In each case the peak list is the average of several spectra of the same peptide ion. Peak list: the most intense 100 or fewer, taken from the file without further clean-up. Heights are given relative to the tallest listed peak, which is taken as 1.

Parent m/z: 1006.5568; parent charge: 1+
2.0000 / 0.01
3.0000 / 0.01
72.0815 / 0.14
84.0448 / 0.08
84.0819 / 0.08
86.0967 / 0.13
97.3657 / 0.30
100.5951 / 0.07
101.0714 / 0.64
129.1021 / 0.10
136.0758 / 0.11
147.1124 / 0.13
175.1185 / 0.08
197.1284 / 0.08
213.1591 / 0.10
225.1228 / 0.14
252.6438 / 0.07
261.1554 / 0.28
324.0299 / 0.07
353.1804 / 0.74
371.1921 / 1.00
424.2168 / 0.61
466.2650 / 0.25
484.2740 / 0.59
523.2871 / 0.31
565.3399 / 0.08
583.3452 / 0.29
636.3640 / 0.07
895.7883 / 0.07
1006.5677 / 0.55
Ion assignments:
371.1921	b3
101.0714	imm. Q
424.2168	y3
484.2740	b4
1006.5677	precursor
523.2871	y4
583.3452	b5
261.1554	y2
466.2650	b4-H2O
72.0815	imm. V
86.0967	imm. L/I
147.1124	y1
136.0758	imm. Y
129.1021	y1-H2O
213.1591	internal-LV
84.0448	imm. E-H2O
84.0819	imm. K-NH3
565.3399	b5-H2O
636.3640	y5
Match: ELQLVYNK (confident, 99%)
Modified residues: none
Molecular formula: C46H75N11O14
Explained intensity: 77%
Bond coverage: 5 of 7
Source protein: ATP synthase gamma chain (atpG, P0ABA6)
Stretches of unproven order: E1-Q3

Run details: Taxonomy: Escherichia coli. Peptides were fragmented with HCD.